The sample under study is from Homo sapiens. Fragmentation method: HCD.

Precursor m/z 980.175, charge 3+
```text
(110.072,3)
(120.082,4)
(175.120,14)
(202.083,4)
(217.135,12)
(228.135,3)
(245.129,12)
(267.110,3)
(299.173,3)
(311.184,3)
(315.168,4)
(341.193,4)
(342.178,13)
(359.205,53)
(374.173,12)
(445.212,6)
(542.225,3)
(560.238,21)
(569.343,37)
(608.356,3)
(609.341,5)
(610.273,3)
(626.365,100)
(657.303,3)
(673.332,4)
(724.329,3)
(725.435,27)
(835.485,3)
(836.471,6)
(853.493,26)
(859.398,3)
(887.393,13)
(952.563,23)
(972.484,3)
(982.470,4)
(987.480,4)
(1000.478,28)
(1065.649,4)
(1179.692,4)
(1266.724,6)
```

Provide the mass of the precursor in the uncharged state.
Neutral mass = 3 × (m/z − 1.00728) = 2937.503 Da.

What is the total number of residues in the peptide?
27 residues.

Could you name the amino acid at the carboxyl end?
Arginine [R].

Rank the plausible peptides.
TLEHEGGYLPFEADISNLVQVGPLPSR (confidence 0.99)

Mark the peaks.
H immonium (110.072) | F immonium (120.082) | y1 (175.120) | int. SN (202.083) | int. PF-28 (217.135) | y4-17^2 (228.135) | int. PF (245.129) | int. EH (267.110) | int. ISN (315.168) | y3-18 (341.193) | y3-17 (342.178) | y3 (359.205) | int. PFE (374.173) | int. PFEA (445.212) | int. PFEAD (560.238) | y5 (569.343) | y6-18 (608.356) | y6-17 (609.341) | y6 (626.365) | b7 (724.329) | y7 (725.435) | y8-18 (835.485) | y8-17 (836.471) | y8 (853.493) | a8 (859.398) | b8 (887.393) | y9 (952.563) | a9 (972.484) | b9-18 (982.470) | b9 (1000.478) | y10 (1065.649) | y11 (1179.692) | y12 (1266.724)

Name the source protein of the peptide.
Beta-glucuronidase (GUSB, P08236), residues 139 to 165.

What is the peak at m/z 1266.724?
The signal at m/z 1266.724 is annotated y12: the last 12 residues (SNLVQVGPLPSR), charge 1+.

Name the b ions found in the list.
b7, b8 and b9.